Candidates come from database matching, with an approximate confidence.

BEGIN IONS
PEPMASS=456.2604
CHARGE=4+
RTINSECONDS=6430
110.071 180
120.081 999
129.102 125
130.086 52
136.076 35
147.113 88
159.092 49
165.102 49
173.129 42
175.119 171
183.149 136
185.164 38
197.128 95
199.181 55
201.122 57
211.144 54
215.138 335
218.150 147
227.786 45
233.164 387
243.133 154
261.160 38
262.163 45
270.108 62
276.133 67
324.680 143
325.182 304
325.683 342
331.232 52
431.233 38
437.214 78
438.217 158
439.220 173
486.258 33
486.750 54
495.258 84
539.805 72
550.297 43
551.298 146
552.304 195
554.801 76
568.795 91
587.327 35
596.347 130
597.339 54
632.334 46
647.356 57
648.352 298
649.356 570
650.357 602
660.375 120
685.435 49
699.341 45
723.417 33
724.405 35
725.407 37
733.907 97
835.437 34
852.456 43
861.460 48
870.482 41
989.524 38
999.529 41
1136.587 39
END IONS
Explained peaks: y1 +K 147.113, y2 +A 218.150, y3 +I 331.232, y5 +EH 597.339, y9^2+ 539.805, y10^2+ +I 596.347, y11^2+ +Q 660.375, y12^2+ +F 733.907, b2 +IE 243.133, y1-18 129.102, y1-17 130.086, y2-17 201.122, a2 215.138, imm H 110.071, imm F 120.081
Matches: {"IELFQILRPDEHIAK": "99%"}
Molecular formula: C84H136N22O23
Error: -1.3 ppm
Intensity explained: 33%
Backbone bonds with an ion: 9 of 14
From protein: Transforming growth factor beta-3 proprotein (Tgfb3, P17125)
Location: 166-180
Protein's organism: Mus musculus
Stretches of unproven order: I1-E2, L7-D10, E11-H12

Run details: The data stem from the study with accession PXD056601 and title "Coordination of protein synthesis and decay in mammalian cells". This one is from Mus musculus. The peptides come from proteins digested with trypsin. Instrument: Orbitrap Exploris 480 (fragmentation by HCD).